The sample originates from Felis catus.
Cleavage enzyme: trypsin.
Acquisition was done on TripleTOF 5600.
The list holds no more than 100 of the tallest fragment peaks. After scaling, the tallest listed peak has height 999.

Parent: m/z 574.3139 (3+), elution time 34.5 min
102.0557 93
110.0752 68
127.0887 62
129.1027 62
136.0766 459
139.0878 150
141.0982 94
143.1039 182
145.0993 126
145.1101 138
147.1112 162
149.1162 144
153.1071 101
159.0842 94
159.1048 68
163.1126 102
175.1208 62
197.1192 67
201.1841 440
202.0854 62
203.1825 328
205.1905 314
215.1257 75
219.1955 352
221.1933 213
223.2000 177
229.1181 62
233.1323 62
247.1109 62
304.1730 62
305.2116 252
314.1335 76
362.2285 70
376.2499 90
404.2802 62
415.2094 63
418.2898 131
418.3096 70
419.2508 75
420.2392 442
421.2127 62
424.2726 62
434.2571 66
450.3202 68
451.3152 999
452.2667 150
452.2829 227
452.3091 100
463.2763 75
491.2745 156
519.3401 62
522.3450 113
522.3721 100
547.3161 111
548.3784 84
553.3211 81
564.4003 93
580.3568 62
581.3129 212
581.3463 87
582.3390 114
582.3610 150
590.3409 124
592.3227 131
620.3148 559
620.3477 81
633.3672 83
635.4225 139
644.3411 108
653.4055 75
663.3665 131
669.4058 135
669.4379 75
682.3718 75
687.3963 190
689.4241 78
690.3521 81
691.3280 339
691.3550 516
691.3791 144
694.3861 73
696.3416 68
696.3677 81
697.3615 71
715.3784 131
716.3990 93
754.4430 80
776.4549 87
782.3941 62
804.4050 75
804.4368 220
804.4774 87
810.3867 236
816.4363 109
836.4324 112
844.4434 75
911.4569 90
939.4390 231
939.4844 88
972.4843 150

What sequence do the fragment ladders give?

The 3+ precursor ion, m/z 574.3139, has neutral mass 1719.920 Da.

y series from the C-terminal end, starting value H2O + H+ (19.018):
y1 451.3152: +432.2974 = K(+304.21)
y2 582.3610: +131.0458 = M
y3 653.4055: +71.0445 = A
y4 754.4430: +101.0375 = T
Intact peptide (MH+) less the final y ion: 966.48 = a gap (residues unknown)

b ions, from the N-terminus, starting at a proton (1.007):
b1 420.2392: +419.2319 = D with the terminal +304.21
b2 491.2745: +71.0353 = A
b3 620.3148: +129.0403 = E
b4 691.3550: +71.0402 = A
b5 804.4368: +113.0818 = L/I

Given the precursor mass, the b ion at 804.4368 and the y ion at 754.4430 break bonds that are 163.05 apart: Y

Matched to (itraq8)-DAEALYTAMK(itraq8), 1719.933 Da calc. The masses do not tell L from I, so that choice is not read from the ladders.

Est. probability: 0.99
Identified fragments: 102.0557: imm(E), 136.0766: imm(Y), 305.2116: tag ion, 420.2392: b(1), 451.3152: y(1), 463.2763: a(2), 491.2745: b(2), 582.3610: y(2), 592.3227: a(3), 620.3148: b(3), 653.4055: y(3), 691.3550: b(4), 754.4430: y(4), 804.4368: b(5)